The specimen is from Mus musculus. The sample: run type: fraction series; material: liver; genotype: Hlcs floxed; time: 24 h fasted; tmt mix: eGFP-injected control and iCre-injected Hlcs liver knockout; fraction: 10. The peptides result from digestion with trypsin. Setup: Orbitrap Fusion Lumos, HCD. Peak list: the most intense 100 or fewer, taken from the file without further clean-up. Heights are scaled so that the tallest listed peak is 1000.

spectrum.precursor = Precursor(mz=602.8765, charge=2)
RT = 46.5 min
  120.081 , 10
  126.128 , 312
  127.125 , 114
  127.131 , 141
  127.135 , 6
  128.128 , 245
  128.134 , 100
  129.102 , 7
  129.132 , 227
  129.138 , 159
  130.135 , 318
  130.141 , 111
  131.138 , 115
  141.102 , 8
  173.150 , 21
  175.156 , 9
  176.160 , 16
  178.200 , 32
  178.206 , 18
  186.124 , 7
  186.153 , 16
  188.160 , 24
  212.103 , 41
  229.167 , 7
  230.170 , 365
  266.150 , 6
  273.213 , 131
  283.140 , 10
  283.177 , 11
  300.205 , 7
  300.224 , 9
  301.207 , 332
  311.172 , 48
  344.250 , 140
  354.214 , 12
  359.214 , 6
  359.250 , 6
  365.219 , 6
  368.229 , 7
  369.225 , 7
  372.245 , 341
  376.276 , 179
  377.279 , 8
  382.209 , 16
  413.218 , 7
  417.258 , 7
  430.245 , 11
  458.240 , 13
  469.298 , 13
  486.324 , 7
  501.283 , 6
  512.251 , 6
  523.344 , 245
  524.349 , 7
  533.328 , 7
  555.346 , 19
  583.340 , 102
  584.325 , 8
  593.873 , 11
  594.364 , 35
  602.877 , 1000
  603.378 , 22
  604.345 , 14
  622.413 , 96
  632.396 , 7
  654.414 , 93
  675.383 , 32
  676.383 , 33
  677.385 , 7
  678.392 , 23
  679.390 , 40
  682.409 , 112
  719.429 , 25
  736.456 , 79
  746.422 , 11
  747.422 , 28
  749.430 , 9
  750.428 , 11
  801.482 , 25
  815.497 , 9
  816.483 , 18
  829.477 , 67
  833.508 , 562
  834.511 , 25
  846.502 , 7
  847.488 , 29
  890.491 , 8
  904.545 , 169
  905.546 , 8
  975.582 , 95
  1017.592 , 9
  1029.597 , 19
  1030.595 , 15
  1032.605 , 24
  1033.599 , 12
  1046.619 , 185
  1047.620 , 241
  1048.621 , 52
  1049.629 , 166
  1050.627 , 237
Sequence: [TMT6plex]-AAPNVFK[TMT6plex] - confident
Mods: a TMT 6/10/11-plex tag on the N-terminus and a TMT 6/10/11-plex tag on K7; Formula: C51[13C]8H95N11[15N]2O13; Matched intensity: 79%; Cleavages seen: 6 of 6; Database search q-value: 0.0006; Cleavage: one end was not made by the enzyme; Order taken from the database: none
Peak identities: y1+ at 376.276 | y2+ at 523.344 | y3+ at 622.413 | y4+ at 736.456 | y5+ at 833.508 | y5++ at 417.258 | y6+ at 904.545 | b1+ at 301.207 | b2+ at 372.245 | b3+ at 469.298 | b4+ at 583.340 | b5+ at 682.409 | b6+ at 829.477 | y1-NH3+ at 359.250 | y4-NH3+ at 719.429 | y5-NH3+ at 816.483 | a1+ at 273.213 | a2+ at 344.250 | a4+ at 555.346 | a5+ at 654.414 | a6+ at 801.482 | parent-H2O++ at 593.873 | parent-NH3++ at 594.364 | parent++ at 602.877 | PN internal at 212.103 | APN internal at 283.140 | PNV internal at 311.172 | APNV internal at 382.209 | PNVF internal at 458.240 | immonium F at 120.081 | intact tag at 230.170 | tag reporter at 126.128 | tag reporter at 127.125 | tag reporter at 127.131 | tag reporter at 127.135 | tag reporter at 128.128 | tag reporter at 128.134 | tag reporter at 129.132 | tag reporter at 129.138 | tag reporter at 130.135 | tag reporter at 130.141 | tag reporter at 131.138 | y1+ isotope at 377.279 | y2+ isotope at 524.349 | parent++ isotope at 603.378 | y5+ isotope at 834.511 | y6+ isotope at 905.546